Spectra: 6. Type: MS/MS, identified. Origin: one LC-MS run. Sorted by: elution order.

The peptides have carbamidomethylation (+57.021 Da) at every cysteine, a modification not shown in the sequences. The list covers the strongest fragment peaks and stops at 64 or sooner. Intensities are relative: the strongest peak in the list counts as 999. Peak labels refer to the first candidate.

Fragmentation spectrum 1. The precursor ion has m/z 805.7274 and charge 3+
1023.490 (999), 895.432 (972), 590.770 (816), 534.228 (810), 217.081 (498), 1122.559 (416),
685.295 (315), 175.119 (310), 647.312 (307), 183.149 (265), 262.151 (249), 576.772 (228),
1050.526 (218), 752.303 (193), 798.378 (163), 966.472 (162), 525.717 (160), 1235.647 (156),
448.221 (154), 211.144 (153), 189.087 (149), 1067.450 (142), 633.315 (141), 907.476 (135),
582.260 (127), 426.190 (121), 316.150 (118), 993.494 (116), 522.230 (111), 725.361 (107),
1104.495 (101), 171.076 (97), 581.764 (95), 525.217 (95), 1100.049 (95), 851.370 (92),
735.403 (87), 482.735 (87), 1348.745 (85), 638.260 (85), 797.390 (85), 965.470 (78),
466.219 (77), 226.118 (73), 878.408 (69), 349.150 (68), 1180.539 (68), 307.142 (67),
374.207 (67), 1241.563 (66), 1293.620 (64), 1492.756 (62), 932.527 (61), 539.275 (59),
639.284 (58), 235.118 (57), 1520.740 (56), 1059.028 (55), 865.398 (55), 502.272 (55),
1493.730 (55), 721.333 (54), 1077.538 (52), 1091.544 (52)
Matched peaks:
y1 175.119
y2 262.151
y4 522.230
y5 685.295
y6 798.378
y7 895.432
y7++ 448.221
y8 966.472
y9 1023.490
y10 1122.559
y11 1235.647
y16++ 907.476
y18++ 993.494
y19++ 1050.526
y20++ 1100.049
b2 217.081
b3 316.150
b10 1067.450
b10++ 534.228
b11 1180.539
b11++ 590.770
b12 1293.620
b12++ 647.312
b14++ 725.361
b15 1520.740
y7-NH3 878.408
y20-NH3++ 1091.544
b10-H2O++ 525.217
b10-NH3++ 525.717
b11-H2O++ 581.764
b11-NH3++ 582.260
a2 189.087
a15 1492.756
internal-PL-CO 183.149
internal-PL 211.144
internal-GAP 226.118
internal-PLY 374.207
internal-DGRH 466.219
Peptide call: TDVNGDGRHDLLVGAPLYMESR (prob. 99%)
Chemical formula: C102H163N31O35S | Error: -1.9 ppm

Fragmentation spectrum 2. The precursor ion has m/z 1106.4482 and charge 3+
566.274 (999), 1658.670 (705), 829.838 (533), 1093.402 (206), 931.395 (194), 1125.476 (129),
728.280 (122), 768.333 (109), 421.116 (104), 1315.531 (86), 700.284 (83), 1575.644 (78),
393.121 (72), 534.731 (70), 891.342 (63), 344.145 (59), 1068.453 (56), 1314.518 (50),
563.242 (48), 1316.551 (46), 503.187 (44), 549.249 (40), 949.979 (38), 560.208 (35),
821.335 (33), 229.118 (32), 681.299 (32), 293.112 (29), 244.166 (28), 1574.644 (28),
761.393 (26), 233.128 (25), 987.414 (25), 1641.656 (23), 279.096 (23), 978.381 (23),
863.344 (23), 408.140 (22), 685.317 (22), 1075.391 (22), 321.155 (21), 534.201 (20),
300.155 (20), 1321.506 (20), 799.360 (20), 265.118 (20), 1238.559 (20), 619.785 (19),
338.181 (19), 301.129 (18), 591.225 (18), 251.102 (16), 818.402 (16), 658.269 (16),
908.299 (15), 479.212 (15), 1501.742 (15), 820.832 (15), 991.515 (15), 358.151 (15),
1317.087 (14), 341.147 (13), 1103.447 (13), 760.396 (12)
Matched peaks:
y2 338.181
y4 566.274
y5 681.299
y6 768.333
y7 931.395
y8 1068.453
y8++ 534.731
y9 1125.476
y9++ 563.242
y10 1238.559
y10++ 619.785
y2-NH3 321.155
y4-NH3 549.249
y13-NH3 1658.670
y13-NH3++ 829.838
internal-YS 251.102
internal-HY 301.129
internal-GHY 358.151
internal-HYSD 503.187
Peptide call: (carb)-PCTDGTHDCNKNAKCNYLGHYSDPMYR (prob. 90%)
Chemical formula: C136H201N43O47S4 | Error: -9.5 ppm

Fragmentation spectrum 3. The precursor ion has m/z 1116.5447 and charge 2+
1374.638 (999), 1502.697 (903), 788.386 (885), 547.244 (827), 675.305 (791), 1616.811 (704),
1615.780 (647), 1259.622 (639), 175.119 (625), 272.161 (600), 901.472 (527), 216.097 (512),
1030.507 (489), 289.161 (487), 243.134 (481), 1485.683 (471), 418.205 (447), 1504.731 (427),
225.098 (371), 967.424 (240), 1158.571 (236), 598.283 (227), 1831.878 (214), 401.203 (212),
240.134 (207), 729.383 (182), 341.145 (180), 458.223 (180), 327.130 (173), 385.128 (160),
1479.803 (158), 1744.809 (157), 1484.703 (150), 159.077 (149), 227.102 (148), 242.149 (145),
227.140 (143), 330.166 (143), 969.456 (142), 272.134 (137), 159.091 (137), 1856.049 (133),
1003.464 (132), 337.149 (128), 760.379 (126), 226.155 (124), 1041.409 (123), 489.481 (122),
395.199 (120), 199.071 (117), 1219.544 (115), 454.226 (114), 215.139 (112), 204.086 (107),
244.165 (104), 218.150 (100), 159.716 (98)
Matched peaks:
y1 175.119
y2 289.161
y3 418.205
y4 547.244
y5 675.305
y6 788.386
y7 901.472
y8 1030.507
y9 1158.571
y10 1259.622
y11 1374.638
y12 1502.697
y13 1615.780
b2 159.077
b3 272.161
b4 401.203
b7 729.383
y2-NH3 272.134
y12-H2O 1484.703
y12-NH3 1485.683
b6-H2O 598.283
a3 244.165
internal-LE-CO 215.139
internal-SQ 216.097
internal-QL 242.149
internal-LE 243.134
internal-LES 330.166
internal-LESQ 458.223
Peptide call: SALESQLQDTQELLQEENR as its M+1 isotope (prob. 90%)
Chemical formula: C91H151N27O38

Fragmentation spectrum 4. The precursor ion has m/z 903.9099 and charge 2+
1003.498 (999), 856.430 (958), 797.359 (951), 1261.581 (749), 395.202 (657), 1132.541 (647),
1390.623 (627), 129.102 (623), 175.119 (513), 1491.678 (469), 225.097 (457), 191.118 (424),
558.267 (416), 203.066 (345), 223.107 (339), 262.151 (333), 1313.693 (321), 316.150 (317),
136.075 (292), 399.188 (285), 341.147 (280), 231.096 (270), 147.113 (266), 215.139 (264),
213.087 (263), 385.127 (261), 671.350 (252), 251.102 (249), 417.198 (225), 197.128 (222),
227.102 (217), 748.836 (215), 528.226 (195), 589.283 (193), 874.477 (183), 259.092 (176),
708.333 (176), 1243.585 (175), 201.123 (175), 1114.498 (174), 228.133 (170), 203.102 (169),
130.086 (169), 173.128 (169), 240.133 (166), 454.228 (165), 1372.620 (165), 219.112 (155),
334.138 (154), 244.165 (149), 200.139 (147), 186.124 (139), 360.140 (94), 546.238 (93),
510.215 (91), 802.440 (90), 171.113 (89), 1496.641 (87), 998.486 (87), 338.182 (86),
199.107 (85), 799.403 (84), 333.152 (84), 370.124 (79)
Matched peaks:
y1 175.119
y2 338.182
y3 395.202
y4 558.267
y5 671.350
y6 799.403
y7 856.430
y8 1003.498
y9 1132.541
y10 1261.581
y11 1390.623
y12 1491.678
b2 203.066
b3 316.150
b4 417.198
b5 546.238
y10-H2O 1243.585
y11-H2O 1372.620
b4-H2O 399.188
b5-H2O 528.226
internal-LT-H2O 197.128
internal-TE-CO 203.102
internal-TE-H2O 213.087
internal-LT 215.139
internal-TE 231.096
internal-EE 259.092
internal-EFG 334.138
internal-TEE 360.140
immonium Y 136.075
Peptide call: SDLTEEEFGQLYGYR (prob. 99%)
Chemical formula: C80H115N19O29 | Error: -3.1 ppm

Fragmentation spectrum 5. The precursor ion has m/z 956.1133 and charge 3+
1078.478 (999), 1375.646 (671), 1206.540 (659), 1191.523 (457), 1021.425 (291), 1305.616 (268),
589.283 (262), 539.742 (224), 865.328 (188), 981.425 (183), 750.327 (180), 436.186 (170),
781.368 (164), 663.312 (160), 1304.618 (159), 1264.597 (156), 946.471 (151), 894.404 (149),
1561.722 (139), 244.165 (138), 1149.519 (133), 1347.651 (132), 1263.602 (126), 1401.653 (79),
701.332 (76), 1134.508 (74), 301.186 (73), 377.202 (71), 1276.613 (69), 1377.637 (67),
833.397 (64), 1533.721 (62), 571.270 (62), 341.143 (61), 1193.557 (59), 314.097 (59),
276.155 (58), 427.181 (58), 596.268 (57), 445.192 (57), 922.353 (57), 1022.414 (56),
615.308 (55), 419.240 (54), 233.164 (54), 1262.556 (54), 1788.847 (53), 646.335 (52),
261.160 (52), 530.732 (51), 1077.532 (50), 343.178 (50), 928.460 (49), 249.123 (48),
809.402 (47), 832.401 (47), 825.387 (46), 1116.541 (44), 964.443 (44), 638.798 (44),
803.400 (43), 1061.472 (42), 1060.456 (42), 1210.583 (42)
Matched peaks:
y2 276.155
y3 436.186
y6 663.312
y9 894.404
y10 981.425
y11 1078.478
y11++ 539.742
y12 1149.519
y13 1206.540
y14 1305.616
y23++ 1116.541
b7 865.328
b8 922.353
b9 1021.425
b10 1134.508
b11 1191.523
b11++ 596.268
b12 1304.618
b13 1375.646
b14 1561.722
b14++ 781.368
b17 1788.847
y11-H2O 1060.456
y11-NH3 1061.472
y11-H2O++ 530.732
a12 1276.613
a13 1347.651
internal-WVG 343.178
Peptide call: TDRDFDDGVLGLAWVGAPSGSSGGICEK (prob. 99%)
Chemical formula: C122H188N34O44S | Error: -2.0 ppm

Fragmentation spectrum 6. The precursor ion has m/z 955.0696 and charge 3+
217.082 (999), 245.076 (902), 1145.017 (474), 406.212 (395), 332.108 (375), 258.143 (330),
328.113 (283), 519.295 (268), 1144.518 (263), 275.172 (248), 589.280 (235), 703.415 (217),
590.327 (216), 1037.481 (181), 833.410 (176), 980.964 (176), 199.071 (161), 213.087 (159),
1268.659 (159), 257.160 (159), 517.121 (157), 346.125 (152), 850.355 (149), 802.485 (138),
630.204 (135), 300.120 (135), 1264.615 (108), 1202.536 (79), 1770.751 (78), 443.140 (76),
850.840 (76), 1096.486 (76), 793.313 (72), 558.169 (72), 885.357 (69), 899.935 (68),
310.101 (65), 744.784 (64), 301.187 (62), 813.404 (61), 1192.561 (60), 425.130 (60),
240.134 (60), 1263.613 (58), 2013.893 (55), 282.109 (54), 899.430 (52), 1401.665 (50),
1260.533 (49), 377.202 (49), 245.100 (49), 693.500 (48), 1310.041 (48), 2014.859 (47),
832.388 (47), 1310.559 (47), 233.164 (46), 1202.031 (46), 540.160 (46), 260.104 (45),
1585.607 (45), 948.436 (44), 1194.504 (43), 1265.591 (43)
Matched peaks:
y2 275.172
y3 406.212
y4 519.295
y5 590.327
y6 703.415
y7 802.485
y14++ 813.404
y16++ 899.430
y17++ 980.964
y20++ 1144.518
y21++ 1202.031
b2 245.076
b3 346.125
y2-H2O 257.160
y2-NH3 258.143
b3-H2O 328.113
b4-H2O 443.140
b5-H2O 558.169
a2 217.082
internal-DP 213.087
internal-MQ 260.104
internal-TDD 332.108
y16++ iso1 899.935
y20++ iso1 1145.017
y21++ iso1 1202.536
Peptide call: DETDDPDDYGDRESGCSFVLALMQK (prob. 99%)
Chemical formula: C118H179N31O48S2 | Error: -3.2 ppm

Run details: Species of origin: Homo sapiens. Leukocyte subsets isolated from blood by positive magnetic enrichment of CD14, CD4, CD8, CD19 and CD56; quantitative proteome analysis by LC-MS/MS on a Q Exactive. Conditions of this sample: clinical group: rheumatoid arthritis; material: CD56+ NK cells; method: LC-MS/MS Q Exactive. Precursor fragmentation: HCD.